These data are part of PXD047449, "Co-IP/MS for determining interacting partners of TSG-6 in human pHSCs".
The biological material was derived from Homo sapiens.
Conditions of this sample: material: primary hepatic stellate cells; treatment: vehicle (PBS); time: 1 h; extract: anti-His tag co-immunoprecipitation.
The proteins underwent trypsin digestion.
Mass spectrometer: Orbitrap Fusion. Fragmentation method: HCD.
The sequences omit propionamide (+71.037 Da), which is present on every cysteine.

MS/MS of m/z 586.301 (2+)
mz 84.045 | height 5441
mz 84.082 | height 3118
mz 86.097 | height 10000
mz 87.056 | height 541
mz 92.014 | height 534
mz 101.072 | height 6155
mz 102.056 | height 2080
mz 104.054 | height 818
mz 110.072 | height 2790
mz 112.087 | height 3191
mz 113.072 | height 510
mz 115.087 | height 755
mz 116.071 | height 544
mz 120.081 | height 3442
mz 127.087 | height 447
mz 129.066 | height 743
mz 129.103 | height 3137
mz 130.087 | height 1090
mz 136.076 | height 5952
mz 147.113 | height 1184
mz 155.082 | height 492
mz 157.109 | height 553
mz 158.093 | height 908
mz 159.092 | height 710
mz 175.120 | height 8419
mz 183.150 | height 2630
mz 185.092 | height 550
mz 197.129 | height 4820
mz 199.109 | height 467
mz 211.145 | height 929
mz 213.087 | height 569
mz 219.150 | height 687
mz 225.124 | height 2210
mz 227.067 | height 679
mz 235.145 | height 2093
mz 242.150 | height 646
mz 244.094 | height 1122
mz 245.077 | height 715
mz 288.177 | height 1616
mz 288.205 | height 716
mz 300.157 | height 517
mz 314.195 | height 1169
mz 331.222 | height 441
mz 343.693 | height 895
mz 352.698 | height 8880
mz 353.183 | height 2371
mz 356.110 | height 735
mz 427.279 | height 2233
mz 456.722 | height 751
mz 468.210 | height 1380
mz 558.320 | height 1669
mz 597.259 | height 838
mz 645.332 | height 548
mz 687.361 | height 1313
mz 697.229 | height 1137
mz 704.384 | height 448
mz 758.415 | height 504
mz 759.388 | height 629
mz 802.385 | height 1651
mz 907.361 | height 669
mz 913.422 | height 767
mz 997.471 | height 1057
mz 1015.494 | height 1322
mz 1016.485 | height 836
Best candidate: [Gln->pyro-Glu]-QLQDEMLRR
Confidence: very strong
Next best: n/a
Modified residues: cyclisation to pyroglutamate on the N-terminus; Calculated monoisotopic mass: 1170.5815 Da; Share of listed intensity explained: 63%; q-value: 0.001; Organism: Homo sapiens; Neutral mass: 1170.587 Da
Assignments: immonium L/I = 86.10, y5++ = 352.70, y1 = 175.12, immonium Q = 101.07, a1 = 84.05, a2 = 197.13, immonium R-NH3 = 112.09, b3 = 353.18, y3-NH3 = 427.28, b2 = 225.12, immonium E = 102.06, y4-NH3 = 558.32, y6-NH3 = 802.39, y4++ = 288.18, b4 = 468.21, y5-NH3 = 687.36, y2-NH3 = 314.20, internal QD = 244.09, b8 = 997.47, y1-NH3 = 158.09, y5-H2O++ = 343.69, b5 = 597.26, immonium M = 104.05, internal DE = 245.08, internal DE-H2O = 227.07, internal LQ = 242.15, y1-H2O = 157.11, y5 = 704.38, y2 = 331.22